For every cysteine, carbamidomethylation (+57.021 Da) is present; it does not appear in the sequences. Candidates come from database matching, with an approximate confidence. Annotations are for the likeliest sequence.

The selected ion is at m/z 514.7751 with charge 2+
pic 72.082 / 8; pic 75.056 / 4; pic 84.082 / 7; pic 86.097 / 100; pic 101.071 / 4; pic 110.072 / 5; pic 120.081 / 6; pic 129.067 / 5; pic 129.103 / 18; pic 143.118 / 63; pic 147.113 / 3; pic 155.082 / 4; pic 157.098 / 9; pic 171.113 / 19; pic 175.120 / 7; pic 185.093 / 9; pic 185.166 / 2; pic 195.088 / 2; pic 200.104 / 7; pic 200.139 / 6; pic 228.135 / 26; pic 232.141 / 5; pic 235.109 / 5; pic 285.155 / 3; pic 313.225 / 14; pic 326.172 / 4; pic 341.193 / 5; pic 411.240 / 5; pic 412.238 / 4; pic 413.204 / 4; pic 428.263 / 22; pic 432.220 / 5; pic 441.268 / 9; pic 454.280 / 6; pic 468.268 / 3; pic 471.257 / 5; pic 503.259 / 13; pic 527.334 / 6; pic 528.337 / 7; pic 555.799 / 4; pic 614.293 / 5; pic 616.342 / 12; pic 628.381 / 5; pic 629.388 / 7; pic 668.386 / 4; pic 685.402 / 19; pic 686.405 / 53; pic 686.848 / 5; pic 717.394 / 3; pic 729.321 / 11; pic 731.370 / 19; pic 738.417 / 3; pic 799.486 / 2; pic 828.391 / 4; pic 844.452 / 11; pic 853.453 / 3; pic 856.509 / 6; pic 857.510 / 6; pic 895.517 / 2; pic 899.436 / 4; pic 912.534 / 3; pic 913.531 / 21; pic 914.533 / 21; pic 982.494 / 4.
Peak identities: 86.097 (immonium L/I), 157.098 (a(2)+), 175.120 (y(1)+), 185.093 (b(2)+), 232.141 (y(2)+), 326.172 (internal PLD), 413.204 (b(4)+), 432.220 (y(4)+), 471.257 (y(9)++), 503.259 (y(5)+), 616.342 (y(6)+), 731.370 (y(7)+), 844.452 (y(8)+)
Top candidate: SPLDLAAEGR (0.99)
Calculated mass: 1027.5298 Da; Precursor mass error: +5.7 ppm; Backbone bonds with an ion: 8 of 9; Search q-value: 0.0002; Protein match: E3 ubiquitin-protein ligase MIB2 (MIB2, Q96AX9); Protein's organism: Homo sapiens; Measured neutral mass: 1027.536 Da
Likely interfering peptide: GAAVDEYFR, charge 2, m/z 514.25; its peaks: 129.067 (b(2)+), 200.104 (b(3)+), 614.293 (y(4)+), 729.321 (y(5)+), 828.391 (y(6)+)

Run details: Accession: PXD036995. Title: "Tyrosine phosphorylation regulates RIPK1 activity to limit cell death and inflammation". The origin of the sample is Homo sapiens. Experimental condition: strain: HEK293T; material: cells; genotype: overexpression of Flag-tagged human RIPK1; treatment: anti-Flag pull-down of Flag-RIPK1; extract: anti-Flag immunoprecipitate, in-gel tryptic digest. The digestion used trypsin. The fragmentation method was HCD, and the measurements were made on Orbitrap Fusion.